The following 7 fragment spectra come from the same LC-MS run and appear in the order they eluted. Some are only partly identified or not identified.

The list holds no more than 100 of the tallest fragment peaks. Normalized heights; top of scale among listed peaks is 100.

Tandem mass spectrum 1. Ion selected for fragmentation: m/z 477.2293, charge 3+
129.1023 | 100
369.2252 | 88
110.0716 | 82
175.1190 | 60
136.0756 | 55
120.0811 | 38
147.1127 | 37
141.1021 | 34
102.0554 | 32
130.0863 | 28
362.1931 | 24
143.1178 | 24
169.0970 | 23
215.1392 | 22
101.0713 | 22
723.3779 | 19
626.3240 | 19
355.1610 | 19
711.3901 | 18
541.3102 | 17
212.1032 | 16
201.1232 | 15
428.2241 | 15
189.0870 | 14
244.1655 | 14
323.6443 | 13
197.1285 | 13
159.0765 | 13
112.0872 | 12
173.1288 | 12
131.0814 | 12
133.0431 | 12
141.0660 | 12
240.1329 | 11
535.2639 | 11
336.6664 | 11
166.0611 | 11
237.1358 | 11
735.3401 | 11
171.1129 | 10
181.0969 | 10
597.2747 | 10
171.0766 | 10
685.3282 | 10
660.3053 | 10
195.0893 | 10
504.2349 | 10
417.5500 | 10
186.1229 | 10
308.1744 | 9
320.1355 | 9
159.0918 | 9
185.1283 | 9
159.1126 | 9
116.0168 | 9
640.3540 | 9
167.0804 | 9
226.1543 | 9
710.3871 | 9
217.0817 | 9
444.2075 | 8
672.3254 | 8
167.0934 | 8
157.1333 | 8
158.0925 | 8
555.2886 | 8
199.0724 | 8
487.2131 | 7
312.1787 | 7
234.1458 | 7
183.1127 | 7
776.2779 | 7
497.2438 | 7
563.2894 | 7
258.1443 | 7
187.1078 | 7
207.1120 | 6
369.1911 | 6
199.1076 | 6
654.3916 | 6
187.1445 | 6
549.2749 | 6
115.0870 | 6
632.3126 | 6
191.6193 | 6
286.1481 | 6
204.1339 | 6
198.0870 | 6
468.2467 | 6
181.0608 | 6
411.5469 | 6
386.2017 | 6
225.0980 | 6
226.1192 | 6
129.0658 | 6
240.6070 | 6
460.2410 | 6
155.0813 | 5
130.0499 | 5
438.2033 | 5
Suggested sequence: [Carbamidomethyl]-KGDEC[Carbamidomethyl]ELLGHSK, probability 55%; else K[Carbamidomethyl]GDEC[Carbamidomethyl]ELLGHSK, probability 15%; else other, probability 30%
Neutral mass: 1428.666 Da
Fragment ions under the best match: y1 at 147.1127; y2 at 234.1458; y4 at 428.2241; y5 at 541.3102; y6 at 654.3916; b1 at 186.1229; b4 at 487.2131; b6 at 776.2779; y1-18 at 129.1023; y1-17 at 130.0863; b2-17 at 226.1192; b3-17^2 at 171.0766; imm E at 102.0554; imm H at 110.0716; imm C(cam) at 133.0431

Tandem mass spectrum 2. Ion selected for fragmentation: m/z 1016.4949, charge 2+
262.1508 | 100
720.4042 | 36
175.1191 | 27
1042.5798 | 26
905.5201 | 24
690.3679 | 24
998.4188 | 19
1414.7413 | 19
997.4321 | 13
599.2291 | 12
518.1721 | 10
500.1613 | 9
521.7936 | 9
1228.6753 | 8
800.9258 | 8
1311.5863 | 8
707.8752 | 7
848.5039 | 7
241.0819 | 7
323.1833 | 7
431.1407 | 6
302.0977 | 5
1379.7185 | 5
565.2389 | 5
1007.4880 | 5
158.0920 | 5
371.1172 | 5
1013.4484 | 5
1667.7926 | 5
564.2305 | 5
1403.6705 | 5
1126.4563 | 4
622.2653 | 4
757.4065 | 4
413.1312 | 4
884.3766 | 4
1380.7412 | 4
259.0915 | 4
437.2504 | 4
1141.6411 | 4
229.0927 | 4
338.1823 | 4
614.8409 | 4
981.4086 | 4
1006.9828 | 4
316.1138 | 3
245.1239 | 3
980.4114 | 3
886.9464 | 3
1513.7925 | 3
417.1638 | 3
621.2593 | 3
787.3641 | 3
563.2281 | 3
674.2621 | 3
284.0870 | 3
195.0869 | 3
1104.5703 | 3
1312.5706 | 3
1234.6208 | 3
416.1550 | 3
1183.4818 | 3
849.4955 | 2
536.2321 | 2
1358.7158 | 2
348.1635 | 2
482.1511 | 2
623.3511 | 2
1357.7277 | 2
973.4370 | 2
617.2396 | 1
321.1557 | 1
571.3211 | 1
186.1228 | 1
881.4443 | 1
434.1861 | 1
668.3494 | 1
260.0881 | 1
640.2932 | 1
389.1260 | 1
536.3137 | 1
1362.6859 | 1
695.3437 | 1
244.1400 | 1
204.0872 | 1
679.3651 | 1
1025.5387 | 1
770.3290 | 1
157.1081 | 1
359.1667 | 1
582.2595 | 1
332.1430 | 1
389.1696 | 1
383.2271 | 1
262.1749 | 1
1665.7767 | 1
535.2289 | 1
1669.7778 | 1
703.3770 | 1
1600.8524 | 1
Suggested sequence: [Carbamyl]-SEGDSVGESVHGKPSVVYR, probability 85%; else other, probability 15%
Theoretical neutral mass: 2030.9657 Da
Error: +4.7 ppm
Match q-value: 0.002
Neutral mass: 2030.975 Da
Order taken from the database: S1-E2, G3-D4
Fragment ions: y1 at 175.1191; y2 at 338.1823; y3 at 437.2504; y4 at 536.3137; y5 at 623.3511; y6 at 720.4042; y7 at 848.5039; y8 at 905.5201; y9 at 1042.5798; y9^2 at 521.7936; y10 at 1141.6411; y10^2 at 571.3211; y11 at 1228.6753; y11^2 at 614.8409; y12 at 1357.7277; y12^2 at 679.3651; y13 at 1414.7413; y13^2 at 707.8752; y14 at 1513.7925; y14^2 at 757.4065; y15 at 1600.8524; y15^2 at 800.9258; y17^2 at 886.9464; b2 at 260.0881; b11^2 at 564.2305; b13 at 1312.5706; y1-18 at 157.1081; y1-17 at 158.0920; y2-17 at 321.1557; y6-17 at 703.3770; y9-17 at 1025.5387; prec-18^2 at 1007.4880; int(EGD-18) at 284.0870; int(EGD) at 302.0977; int(HGK) at 323.1833; int(PSVV) at 383.2271

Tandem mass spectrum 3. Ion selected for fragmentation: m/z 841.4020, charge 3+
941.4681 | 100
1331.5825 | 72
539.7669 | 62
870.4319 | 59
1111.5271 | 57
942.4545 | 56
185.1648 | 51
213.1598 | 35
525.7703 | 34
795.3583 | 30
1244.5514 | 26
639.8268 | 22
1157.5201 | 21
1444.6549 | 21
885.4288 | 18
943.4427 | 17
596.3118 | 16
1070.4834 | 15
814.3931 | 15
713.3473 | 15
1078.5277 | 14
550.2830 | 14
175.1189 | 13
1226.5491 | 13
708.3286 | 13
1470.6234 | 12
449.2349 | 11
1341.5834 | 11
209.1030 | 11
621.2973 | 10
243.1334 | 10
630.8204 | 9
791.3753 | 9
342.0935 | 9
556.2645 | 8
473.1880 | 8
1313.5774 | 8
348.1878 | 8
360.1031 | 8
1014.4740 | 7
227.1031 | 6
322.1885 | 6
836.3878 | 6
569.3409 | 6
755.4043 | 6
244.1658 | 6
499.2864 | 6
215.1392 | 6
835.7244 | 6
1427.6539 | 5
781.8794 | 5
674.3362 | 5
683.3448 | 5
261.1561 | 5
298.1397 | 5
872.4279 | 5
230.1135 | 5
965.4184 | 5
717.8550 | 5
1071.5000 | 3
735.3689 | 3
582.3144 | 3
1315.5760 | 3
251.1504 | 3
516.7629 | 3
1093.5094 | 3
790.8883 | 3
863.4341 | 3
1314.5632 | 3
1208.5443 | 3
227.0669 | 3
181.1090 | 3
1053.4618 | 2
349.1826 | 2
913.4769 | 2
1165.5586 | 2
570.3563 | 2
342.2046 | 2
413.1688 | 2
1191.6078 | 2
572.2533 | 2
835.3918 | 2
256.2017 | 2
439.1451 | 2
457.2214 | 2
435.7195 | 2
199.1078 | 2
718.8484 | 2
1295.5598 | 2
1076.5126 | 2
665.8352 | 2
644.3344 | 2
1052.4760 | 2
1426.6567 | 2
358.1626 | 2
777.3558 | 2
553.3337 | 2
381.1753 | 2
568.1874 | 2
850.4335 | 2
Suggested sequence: [Carbamidomethyl]-RLLEGEDAHLSSSQFSSGSQSSR, probability 45%; else RLLE[Carbamidomethyl]GEDAHLSSSQFSSGSQSSR, probability 5%; else other, probability 50%
Neutral mass: 2521.184 Da
Fragment ions under the best match: y1 at 175.1189; y3 at 349.1826; y6 at 621.2973; y7 at 708.3286; y8 at 795.3583; y10 at 1070.4834; y11 at 1157.5201; y12 at 1244.5514; y13 at 1331.5825; y14 at 1444.6549; b4 at 569.3409; b6 at 755.4043; b7 at 870.4319; b7^2 at 435.7195; b8 at 941.4681; b9 at 1078.5277; b9^2 at 539.7669; b10 at 1191.6078; b10^2 at 596.3118; b11^2 at 639.8268; b12^2 at 683.3448; b14^2 at 790.8883; y8-18 at 777.3558; y10-18 at 1052.4760; y10-17 at 1053.4618; y12-18 at 1226.5491; y13-18 at 1313.5774; y13-17 at 1314.5632; y14-18 at 1426.6567; b11-18^2 at 630.8204; b12-18^2 at 674.3362; b13-18^2 at 717.8550; b14-18^2 at 781.8794; b17-18^2 at 942.4545; b19-18^2 at 1014.4740; a8 at 913.4769; prec-18^3 at 835.3918; prec-17^3 at 835.7244; int(AH-28) at 181.1090; int(AH) at 209.1030; int(LE-28) at 215.1392; int(LE) at 243.1334; int(HL) at 251.1504; int(AHL) at 322.1885; y13-17 M+1 at 1315.5760

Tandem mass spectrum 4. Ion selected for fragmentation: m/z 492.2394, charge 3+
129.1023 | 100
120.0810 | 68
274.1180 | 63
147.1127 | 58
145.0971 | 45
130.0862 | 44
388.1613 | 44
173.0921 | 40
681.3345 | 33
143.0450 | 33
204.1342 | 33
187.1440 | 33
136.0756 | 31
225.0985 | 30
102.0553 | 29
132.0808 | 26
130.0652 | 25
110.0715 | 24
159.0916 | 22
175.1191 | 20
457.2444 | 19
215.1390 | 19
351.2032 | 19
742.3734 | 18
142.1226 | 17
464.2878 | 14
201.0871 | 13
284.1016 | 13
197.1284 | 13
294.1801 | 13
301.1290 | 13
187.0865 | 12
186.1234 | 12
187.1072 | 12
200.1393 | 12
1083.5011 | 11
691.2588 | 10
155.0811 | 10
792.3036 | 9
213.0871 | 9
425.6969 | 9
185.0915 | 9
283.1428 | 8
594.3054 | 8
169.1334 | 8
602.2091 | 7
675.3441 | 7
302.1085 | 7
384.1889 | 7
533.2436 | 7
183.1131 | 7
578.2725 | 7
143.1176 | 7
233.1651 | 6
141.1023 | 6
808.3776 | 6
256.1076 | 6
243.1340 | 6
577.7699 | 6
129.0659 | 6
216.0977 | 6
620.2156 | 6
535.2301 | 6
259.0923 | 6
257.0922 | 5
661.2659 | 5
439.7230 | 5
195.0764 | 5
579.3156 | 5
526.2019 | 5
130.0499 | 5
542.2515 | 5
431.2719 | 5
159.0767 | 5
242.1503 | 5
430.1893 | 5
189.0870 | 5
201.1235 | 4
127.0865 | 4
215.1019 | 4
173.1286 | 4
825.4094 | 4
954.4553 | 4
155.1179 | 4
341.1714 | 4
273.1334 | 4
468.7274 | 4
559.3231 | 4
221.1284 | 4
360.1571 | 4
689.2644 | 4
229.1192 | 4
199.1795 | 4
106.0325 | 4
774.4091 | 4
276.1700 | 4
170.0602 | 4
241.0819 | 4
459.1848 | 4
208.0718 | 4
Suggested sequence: K[Carboxymethyl]FSKEFEEASSK, probability 20%; else KFSK[Carboxymethyl]EFEEASSK, probability 15%; else other, probability 65%
Neutral mass: 1473.696 Da
Fragment ions under the best match: y1 at 147.1127; b6 at 825.4094; b7 at 954.4553; b8 at 1083.5011; b8^2 at 542.2515; b9^2 at 577.7699; y1-18 at 129.1023; y1-17 at 130.0862; b2-17^2 at 159.0767; b7-18^2 at 468.7274; b8-18^2 at 533.2436; imm E at 102.0553; imm F at 120.0810; b9^2 M+1 at 578.2725

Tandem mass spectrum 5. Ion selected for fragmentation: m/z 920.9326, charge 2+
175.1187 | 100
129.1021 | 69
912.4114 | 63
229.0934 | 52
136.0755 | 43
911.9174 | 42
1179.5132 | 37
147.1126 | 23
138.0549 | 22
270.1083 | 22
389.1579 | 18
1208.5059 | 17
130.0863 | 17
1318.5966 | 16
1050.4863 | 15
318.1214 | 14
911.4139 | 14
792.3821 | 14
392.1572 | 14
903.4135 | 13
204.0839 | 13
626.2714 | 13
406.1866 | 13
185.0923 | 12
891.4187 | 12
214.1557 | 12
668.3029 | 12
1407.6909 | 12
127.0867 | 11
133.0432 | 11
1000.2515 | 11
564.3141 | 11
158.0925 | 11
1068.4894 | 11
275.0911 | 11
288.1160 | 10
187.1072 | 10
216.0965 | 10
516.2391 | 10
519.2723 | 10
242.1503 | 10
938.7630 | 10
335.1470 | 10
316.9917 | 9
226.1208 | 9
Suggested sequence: NNYLREEEC[Carbamidomethyl]ILAC[Carbamidomethyl]R with an M+1 precursor, probability 99%
Theoretical neutral mass: 1838.8404 Da
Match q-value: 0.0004
Neutral mass: 1839.851 Da (M+1 peak)
Order taken from the database: none
Fragment ions: y1 at 175.1187; y2 at 335.1470; y3 at 406.1866; y4 at 519.2723; y6 at 792.3821; y8 at 1050.4863; y9 at 1179.5132; y10^2 at 668.3029; b2 at 229.0934; b3 at 392.1572; b9 at 1208.5059; y1-17 at 158.0925; y2-17 at 318.1214; y3-17 at 389.1579; y7-18 at 903.4135; y10-17 at 1318.5966; prec-18^2 at 911.4139; prec-17^2 at 911.9174; imm C(cam) at 133.0432; imm Y at 136.0755; prec-17^2 M+1 at 912.4114

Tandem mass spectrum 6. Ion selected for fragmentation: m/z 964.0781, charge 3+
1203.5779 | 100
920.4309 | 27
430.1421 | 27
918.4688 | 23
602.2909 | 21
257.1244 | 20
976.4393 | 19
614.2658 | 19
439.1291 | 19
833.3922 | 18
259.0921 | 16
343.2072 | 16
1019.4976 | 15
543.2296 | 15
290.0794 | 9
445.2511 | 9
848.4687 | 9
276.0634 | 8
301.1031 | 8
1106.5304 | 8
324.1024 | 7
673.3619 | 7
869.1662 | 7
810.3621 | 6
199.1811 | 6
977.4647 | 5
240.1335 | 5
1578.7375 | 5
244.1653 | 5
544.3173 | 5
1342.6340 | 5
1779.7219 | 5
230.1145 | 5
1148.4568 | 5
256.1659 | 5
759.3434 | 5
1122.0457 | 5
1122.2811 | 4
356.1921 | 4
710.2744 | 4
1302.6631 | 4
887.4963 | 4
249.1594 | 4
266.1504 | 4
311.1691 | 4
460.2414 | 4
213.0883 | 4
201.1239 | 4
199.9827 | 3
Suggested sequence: C[Carbamidomethyl]EC[Carbamidomethyl]PSGWTGLYC[Carbamidomethyl]DVPSVSC[Carbamidomethyl]EVAAQR with an M+2 precursor, probability 90%
Theoretical neutral mass: 2887.2034 Da
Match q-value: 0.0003
Neutral mass: 2889.212 Da (M+2 peak)
Order taken from the database: C1-E2, C3-L10, Y11-D13, A22-R25
Fragment ions: y4 at 445.2511; y5 at 544.3173; y6 at 673.3619; y7 at 833.3922; y8 at 920.4309; y9 at 1019.4976; y10 at 1106.5304; y11 at 1203.5779; y11^2 at 602.2909; y12 at 1302.6631; b2 at 290.0794; b10 at 1148.4568; int(C[Carbamidomethyl]D) at 276.0634; int(YC[Carbamidomethyl]) at 324.1024; int(YC[Carbamidomethyl]D) at 439.1291

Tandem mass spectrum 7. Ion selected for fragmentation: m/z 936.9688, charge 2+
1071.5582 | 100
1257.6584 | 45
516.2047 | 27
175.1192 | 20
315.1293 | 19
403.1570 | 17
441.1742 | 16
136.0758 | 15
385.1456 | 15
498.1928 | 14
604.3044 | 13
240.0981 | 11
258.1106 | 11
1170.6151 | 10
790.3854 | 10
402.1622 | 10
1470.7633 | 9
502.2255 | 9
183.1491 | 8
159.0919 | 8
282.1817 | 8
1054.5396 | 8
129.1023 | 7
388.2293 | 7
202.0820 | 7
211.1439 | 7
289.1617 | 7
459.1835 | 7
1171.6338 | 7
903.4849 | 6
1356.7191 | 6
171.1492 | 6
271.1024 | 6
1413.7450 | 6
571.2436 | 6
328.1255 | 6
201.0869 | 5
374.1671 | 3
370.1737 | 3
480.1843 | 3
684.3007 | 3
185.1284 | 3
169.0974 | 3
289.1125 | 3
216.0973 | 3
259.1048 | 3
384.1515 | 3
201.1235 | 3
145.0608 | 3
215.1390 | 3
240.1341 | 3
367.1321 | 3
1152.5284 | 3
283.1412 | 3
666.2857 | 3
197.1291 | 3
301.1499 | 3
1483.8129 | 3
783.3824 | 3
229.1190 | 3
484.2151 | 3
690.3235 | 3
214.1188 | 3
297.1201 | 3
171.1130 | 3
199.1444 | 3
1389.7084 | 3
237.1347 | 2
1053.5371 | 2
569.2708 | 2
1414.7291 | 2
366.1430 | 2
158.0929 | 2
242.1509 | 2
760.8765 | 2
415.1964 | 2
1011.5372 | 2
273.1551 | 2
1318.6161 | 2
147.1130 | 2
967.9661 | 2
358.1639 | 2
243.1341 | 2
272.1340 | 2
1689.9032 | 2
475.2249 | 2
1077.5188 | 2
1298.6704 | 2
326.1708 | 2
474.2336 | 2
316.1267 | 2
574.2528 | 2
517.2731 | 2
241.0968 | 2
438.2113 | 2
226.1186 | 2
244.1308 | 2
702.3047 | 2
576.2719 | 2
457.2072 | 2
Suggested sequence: [Carbamyl]-ASGGSGGVSVPALWSEVNR, probability 85%; else other, probability 15%
Theoretical neutral mass: 1871.9126 Da
Error: +5.6 ppm
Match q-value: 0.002
Neutral mass: 1871.923 Da
Order taken from the database: A1-S2, P11-L13
Fragment ions: y1 at 175.1192; y2 at 289.1617; y3 at 388.2293; y4 at 517.2731; y5 at 604.3044; y6 at 790.3854; y9 at 1071.5582; y10 at 1170.6151; y11 at 1257.6584; y12 at 1356.7191; y13 at 1413.7450; y14 at 1470.7633; b2 at 202.0820; b3 at 259.1048; b4 at 316.1267; b5 at 403.1570; y1-17 at 158.0929; y2-17 at 272.1340; y9-18 at 1053.5371; y9-17 at 1054.5396; b3-18 at 241.0968; b5-18 at 385.1456; int(SG) at 145.0608; int(PA) at 169.0974; int(AL) at 185.1284; int(VP) at 197.1291; int(EV-28) at 201.1235; int(VN) at 214.1188; int(GVS-18) at 226.1186; int(EV) at 229.1190; int(GVS) at 244.1308; int(PAL) at 282.1817; int(SGGS) at 289.1125; int(SGGV) at 301.1499; int(WSEV) at 502.2255; imm W at 159.0919

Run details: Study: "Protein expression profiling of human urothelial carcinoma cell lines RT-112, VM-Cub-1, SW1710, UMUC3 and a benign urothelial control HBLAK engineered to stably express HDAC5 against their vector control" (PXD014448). Biological source: Homo sapiens. Recorded for this sample: strain: HBLAK; material: cultured cells; genotype: empty vector control; health: benign urothelial; medium: CnT-Prime epithelial culture medium. The sample was digested using trypsin. Instrument and fragmentation method: Q Exactive, HCD.